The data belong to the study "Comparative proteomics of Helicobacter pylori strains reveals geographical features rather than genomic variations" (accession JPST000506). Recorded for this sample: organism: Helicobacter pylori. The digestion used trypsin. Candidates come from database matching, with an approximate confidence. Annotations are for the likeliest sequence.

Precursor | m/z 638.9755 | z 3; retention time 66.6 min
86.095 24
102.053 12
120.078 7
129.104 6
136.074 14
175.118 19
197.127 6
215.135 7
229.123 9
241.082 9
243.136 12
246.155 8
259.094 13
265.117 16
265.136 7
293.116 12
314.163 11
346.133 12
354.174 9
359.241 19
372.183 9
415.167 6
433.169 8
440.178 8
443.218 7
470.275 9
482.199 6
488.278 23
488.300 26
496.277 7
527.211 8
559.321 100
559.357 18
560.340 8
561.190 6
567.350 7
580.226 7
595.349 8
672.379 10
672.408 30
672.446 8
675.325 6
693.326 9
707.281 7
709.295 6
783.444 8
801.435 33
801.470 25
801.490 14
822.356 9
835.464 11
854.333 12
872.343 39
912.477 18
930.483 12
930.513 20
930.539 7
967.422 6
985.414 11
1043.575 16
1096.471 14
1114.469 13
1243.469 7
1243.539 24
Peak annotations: y1+ at 175.12, y2+ at 246.16, y3+ at 359.24, y4+ at 488.28, y5+ at 559.32, y6+ at 672.41, y7+ at 801.44, y8+ at 930.48, y9+ at 1043.58, b2+ at 293.12, b3+ at 440.18, b4+ at 527.21, b7+ at 872.34, b8+ at 985.41, b9+ at 1114.47, y4-H2O+ at 470.28, y7-H2O+ at 783.44, y8-H2O+ at 912.48, b7-H2O+ at 854.33, b8-H2O+ at 967.42, a2+ at 265.12, internal-EE-H2O at 241.08, internal-EE at 259.09, imm. L/I at 86.10, imm. F at 120.08, imm. Y at 136.07
Best candidate: YEFSSEELEEIAEIAR (prob. 0.99)
Chemical formula: C84H127N19O32 | Calculated mass: 1913.8895 Da | Precursor error: +7.9 ppm | Cleavages seen: 12 of 15 | Stretches of unproven order: Y1-E2, S5-E7